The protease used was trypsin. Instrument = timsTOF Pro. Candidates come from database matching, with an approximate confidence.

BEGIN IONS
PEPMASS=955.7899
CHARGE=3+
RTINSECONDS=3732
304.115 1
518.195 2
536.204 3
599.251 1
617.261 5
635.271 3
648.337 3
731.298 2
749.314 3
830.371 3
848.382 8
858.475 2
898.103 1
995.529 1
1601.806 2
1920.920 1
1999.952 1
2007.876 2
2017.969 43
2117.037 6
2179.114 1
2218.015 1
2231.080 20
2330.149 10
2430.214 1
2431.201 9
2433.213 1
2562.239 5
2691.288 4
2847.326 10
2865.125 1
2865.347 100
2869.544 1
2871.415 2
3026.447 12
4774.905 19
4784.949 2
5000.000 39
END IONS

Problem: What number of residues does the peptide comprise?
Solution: A total of 25 residues.

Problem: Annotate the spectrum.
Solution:
ion	m/z
b3	304.115
b5-H2O	518.195
b5	536.204
b6-H2O	617.261
b6	635.271
y5	648.337
b7-H2O	731.298
b7	749.314
b8-H2O	830.371
b8	848.382
y7	858.475
y8	995.529
y13	1601.806
y16	1920.920
y17-H2O	1999.952
b18	2007.876
y17	2017.969
y18	2117.037
b20	2218.015
y19	2231.080
y20	2330.149
y21	2431.201
y22	2562.239
y23	2691.288
parent	2865.347

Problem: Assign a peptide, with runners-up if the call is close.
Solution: SSEMTVNVPFGDGEYKEHPIPEQFK
Assignment confidence: secure, 99%

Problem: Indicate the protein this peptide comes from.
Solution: C-CAP/cofactor C-like domain-containing protein (EDS130_LOCUS11297, A0A814BQP8, Adineta ricciae), residues 397 to 421; the same sequence is also encoded elsewhere (other genes: 7).

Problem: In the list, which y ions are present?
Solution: y5, y7, y8, y13, y16, y17, y18, y19, y20, y21, y22 and y23.

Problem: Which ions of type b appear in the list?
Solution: b3, b5, b6, b7, b8, b18 and b20.